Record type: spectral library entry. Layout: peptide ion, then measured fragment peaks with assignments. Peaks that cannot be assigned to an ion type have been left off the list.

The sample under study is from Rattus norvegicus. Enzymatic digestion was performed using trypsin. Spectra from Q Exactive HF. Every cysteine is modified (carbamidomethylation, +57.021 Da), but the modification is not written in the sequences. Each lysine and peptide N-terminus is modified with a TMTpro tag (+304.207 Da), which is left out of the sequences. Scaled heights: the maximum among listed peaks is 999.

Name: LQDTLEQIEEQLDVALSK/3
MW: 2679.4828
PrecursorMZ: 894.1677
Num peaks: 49
214.155 27 int QI-CO
240.098 104 int EQ-H2O
241.082 63 int EE-H2O
242.150 43 int QI
243.134 78 int LE
258.109 149 int EQ
259.093 66 int EE
305.215 40 tag ion
353.182 54 int LEQ-H2O
357.177 94 int QLD
369.141 102 int EEQ-H2O
371.193 88 int LEQ
372.177 43 int IEE
387.151 79 int EEQ
418.299 88 b1
451.320 540 y1
486.220 46 int EQLD
500.236 91 int EQIE
538.352 877 y2
546.358 71 b2
651.437 627 y3
661.385 130 b3
704.463 27 y4-H2O
722.474 715 y4
744.423 92 b4-H2O
762.432 337 b4
821.542 189 y5
847.522 35 a5
857.506 165 b5-H2O
875.516 711 b5
936.569 369 y6
986.547 39 b6-H2O
1004.559 903 b6
1049.654 116 y7
1104.623 48 a7
1114.607 84 b7-H2O
1132.618 999 b7
1177.712 38 y8
1217.708 60 a8
1227.685 39 b8-H2O
1245.702 995 b8
1306.758 28 y9
1357.729 58 b9-NH3
1374.746 455 b9
1435.800 29 y10
1503.789 280 b10
1631.848 69 b11
1726.919 44 b12-H2O
1744.930 257 b12
P(correct): 0.99

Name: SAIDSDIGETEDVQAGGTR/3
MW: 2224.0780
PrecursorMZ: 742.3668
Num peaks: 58
159.076 16 int GT
175.119 45 y1
185.056 32 int DS-H2O
187.071 42 int GE
201.123 16 int ID-CO
203.066 23 int DS
203.103 25 int ET-CO
213.087 30 int ET-H2O
229.118 24 int ID
231.098 35 int ET
245.077 14 int ED
270.109 25 int GET-H2O
276.167 13 y2
288.119 23 int GET
300.083 51 int DSD-H2O
300.155 14 int AID
305.215 13 tag ion
318.093 28 int DSD
328.114 12 int TED-H2O
333.188 26 y3
346.125 52 int TED
373.185 13 y4-NH3
390.210 105 y4
392.247 45 b1
435.288 13 a2
444.220 14 y5-NH3
445.273 12 b2-H2O
461.247 134 y5
463.284 205 b2
548.372 20 a3
571.295 13 y6-H2O
572.278 35 y6-NH3
576.368 258 b3
589.305 188 y6
688.374 240 y7
691.395 239 b4
760.417 38 b5-H2O
778.427 54 b5
786.376 17 y8-NH3
803.400 261 y8
875.443 85 b6-H2O
893.453 999 b6
914.431 33 y9-H2O
932.443 200 y9
978.543 26 a7
1006.538 145 b7
1015.475 24 y10-H2O
1033.491 267 y10
1045.549 16 b8-H2O
1063.559 88 b8
1144.522 36 y11-H2O
1162.533 78 y11
1192.603 59 b9
1201.543 110 y12-H2O
1219.556 361 y12
1275.640 12 b10-H2O
1293.650 12 b10
1332.640 20 y13
P(correct): 0.99